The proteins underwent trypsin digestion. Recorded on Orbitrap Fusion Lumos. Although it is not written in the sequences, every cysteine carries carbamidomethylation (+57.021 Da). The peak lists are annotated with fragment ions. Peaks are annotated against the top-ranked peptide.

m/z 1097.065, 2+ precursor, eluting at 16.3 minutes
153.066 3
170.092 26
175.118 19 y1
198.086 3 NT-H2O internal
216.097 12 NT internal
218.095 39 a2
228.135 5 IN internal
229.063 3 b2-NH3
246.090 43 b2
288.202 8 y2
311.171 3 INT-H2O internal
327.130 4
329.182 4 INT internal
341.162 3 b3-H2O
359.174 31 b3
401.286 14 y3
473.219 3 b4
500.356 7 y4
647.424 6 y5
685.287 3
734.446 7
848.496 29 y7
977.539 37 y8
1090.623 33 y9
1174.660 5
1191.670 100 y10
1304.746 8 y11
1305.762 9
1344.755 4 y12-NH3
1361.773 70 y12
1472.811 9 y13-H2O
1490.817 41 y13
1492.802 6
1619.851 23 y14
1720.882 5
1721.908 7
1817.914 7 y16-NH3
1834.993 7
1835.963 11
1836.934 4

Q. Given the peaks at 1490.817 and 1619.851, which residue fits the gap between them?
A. A gap of 129.034 fits glutamate (E), residue mass 129.043.

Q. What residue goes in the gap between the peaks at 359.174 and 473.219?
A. The peaks are 114.045 apart, matching asparagine (N) with residue mass 114.043.

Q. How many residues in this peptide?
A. The peptide is 19 residues long.

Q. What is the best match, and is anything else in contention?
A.
1. NMINTEEGITLENSFVLLR, 99%